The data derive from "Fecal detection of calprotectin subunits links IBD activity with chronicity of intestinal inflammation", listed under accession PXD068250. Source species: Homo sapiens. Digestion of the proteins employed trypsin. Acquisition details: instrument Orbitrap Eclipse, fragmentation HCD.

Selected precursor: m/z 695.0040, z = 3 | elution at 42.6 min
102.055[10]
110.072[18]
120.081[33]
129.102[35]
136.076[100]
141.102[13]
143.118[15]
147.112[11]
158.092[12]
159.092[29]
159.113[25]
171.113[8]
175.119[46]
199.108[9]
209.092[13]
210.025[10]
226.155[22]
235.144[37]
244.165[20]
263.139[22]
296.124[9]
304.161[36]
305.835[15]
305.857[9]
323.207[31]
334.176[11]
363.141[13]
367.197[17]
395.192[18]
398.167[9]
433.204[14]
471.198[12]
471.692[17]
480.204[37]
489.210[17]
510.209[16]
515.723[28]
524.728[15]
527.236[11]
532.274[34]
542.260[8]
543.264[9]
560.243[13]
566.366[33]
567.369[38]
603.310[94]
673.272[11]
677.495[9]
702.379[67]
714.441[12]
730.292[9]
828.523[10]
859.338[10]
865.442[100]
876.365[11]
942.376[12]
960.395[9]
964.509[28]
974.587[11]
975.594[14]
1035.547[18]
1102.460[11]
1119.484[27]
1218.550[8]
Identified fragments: {"175.12": "y1", "304.16": "y2", "433.20": "y3", "532.27": "y4", "603.31": "y5", "702.38": "y6", "865.44": "y7", "964.51": "y8", "1035.55": "y9", "527.24": "b4", "876.37": "b7", "489.21": "b8(2+)", "524.73": "b9(2+)", "1119.48": "b10", "560.24": "b10(2+)", "1218.55": "b11", "363.14": "b3-NH3", "510.21": "b4-NH3", "673.27": "b5-NH3", "730.29": "b6-NH3", "859.34": "b7-NH3", "480.20": "b8-H2O(2+)", "515.72": "b9-H2O(2+)", "1102.46": "b10-NH3", "158.09": "a2", "143.12": "int(AV-CO)", "171.11": "int(AV)", "235.14": "int(VY-CO)", "263.14": "int(VY)", "334.18": "int(AVY)", "102.06": "imm E", "110.07": "imm H", "120.08": "imm F", "136.08": "imm Y"}
Top hit: QGH(+57.02)FYGETAAVYVAVEER (medium)
Measured neutral mass: 2081.990 Da